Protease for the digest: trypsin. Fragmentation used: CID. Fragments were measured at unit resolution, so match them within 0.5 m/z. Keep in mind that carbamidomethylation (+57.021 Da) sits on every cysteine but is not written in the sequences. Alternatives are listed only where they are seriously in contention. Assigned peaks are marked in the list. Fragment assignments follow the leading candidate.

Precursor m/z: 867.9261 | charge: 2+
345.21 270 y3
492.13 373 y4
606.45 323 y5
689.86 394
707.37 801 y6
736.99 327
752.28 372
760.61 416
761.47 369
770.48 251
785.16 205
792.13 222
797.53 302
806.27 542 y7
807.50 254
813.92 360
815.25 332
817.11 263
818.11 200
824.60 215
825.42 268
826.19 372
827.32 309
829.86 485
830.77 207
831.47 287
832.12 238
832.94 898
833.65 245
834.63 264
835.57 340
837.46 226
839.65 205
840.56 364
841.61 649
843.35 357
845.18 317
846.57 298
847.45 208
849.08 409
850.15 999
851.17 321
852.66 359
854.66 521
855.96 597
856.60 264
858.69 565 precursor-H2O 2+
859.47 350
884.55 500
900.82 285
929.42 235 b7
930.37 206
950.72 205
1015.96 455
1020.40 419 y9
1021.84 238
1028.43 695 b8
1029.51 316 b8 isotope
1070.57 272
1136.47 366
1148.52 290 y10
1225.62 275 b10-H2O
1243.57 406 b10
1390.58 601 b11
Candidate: DVWWQDVVTNFPTK
Match probability: 0.99
Modifications: none
Elemental formula: C82H115N19O23
Calculated monoisotopic mass: 1733.8413 Da
Share of listed intensity explained: 26%
Bond coverage: 7 of 13
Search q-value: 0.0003
Precursor neutral mass: 1733.838 Da